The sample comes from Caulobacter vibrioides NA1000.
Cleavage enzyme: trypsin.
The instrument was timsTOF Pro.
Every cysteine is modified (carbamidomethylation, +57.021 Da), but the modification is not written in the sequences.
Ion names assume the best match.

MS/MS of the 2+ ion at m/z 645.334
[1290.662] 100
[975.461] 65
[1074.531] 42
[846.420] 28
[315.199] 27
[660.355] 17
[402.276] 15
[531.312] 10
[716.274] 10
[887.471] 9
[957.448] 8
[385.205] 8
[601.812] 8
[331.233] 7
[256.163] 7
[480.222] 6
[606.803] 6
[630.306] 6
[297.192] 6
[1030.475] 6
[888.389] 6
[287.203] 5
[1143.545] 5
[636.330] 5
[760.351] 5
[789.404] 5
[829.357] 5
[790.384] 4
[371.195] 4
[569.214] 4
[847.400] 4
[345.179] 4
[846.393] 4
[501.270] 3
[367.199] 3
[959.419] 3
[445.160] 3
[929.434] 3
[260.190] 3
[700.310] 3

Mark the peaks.
975.461 (y9), 1074.531 (y10), 846.420 (y8), 315.199 (b3), 660.355 (y6), 402.276 (y4), 531.312 (y5), 957.448 (y9-18), 385.205 (internal-EAAL), 601.812 (y11^2), 331.233 (y3), 256.163 (internal-AAL), 480.222 (b9^2), 630.306 (b6), 297.192 (b3-18), 1030.475 (b10), 888.389 (b8), 287.203 (a3), 1143.545 (b11), 636.330 (precursor-18^2), 789.404 (y7), 501.270 (b5), 959.419 (b9)

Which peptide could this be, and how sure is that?
- SKVEGEEEAALK	near certain, 99%

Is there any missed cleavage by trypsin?
Total missed: 1 (after K2).

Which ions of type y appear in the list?
y3, y4, y5, y6, y7, y8, y9, y10 and y11.

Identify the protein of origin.
ATP-dependent clp protease ATP-binding subunit ClpA (clpA, A0A0H3C9D6), residues 634 to 645.

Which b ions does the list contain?
b3, b5, b6, b8, b9, b10 and b11.